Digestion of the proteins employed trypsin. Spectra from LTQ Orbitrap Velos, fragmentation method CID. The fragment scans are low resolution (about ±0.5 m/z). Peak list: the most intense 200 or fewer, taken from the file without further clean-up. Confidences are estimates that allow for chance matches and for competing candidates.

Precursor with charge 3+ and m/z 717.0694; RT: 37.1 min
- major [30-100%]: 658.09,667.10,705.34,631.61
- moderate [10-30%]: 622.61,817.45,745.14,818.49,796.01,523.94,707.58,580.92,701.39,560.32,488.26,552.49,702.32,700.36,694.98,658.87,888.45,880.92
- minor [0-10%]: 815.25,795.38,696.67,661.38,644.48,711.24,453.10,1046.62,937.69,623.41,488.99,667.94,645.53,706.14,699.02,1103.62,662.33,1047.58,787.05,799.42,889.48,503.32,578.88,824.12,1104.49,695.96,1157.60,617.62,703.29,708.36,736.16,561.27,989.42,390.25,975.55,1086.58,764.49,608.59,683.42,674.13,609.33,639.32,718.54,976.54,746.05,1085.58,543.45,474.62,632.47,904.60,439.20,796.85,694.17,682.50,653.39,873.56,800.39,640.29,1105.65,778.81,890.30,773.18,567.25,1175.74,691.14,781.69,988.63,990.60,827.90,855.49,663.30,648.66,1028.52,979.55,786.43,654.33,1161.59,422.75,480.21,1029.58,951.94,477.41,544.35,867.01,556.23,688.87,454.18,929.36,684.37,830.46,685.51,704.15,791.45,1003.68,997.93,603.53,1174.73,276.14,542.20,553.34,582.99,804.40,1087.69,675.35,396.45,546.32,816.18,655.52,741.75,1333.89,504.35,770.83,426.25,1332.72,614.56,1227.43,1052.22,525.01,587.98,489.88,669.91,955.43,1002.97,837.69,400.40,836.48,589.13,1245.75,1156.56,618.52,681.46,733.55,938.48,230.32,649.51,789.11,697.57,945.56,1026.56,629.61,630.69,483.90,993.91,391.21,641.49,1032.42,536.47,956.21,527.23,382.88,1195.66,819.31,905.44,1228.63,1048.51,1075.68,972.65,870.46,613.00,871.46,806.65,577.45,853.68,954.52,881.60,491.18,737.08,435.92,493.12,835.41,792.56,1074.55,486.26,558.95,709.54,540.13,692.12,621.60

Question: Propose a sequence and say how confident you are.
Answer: (+229.16)-RIYELAAGGTAVGTGLNTR, 0.99

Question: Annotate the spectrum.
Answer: y3 at 390.25 | y3 13C at 391.21 | b5²⁺ at 453.10 | b6²⁺ at 488.26 | y4 at 503.32 | y4 13C at 504.35 | y11²⁺ or b7²⁺ at 523.94 | y12²⁺ or b8²⁺ at 552.49 | y5 at 560.32 | y5 13C at 561.27 | b9²⁺ at 580.92 | b10²⁺ at 631.61 | b3-H2O at 644.48 | b11-H2O²⁺ at 658.09 | y6 at 661.38 | b11²⁺ at 667.10 | y7-H2O at 700.36 | y7-NH3 at 701.39 | b12-H2O²⁺ at 707.58 | p-H2O³⁺ at 711.24 | b13²⁺ at 745.14 | b14²⁺ at 795.38 | y8-H2O at 799.42 | y8 at 817.45 | b15²⁺ at 824.12 | b16²⁺ at 880.92 | y9 at 888.45 | y9 13C at 889.48 | b5 at 904.60 | b5 13C at 905.44 | b17²⁺ at 937.69 | b6 at 975.55 | y10 at 989.42 | y10 13C at 990.60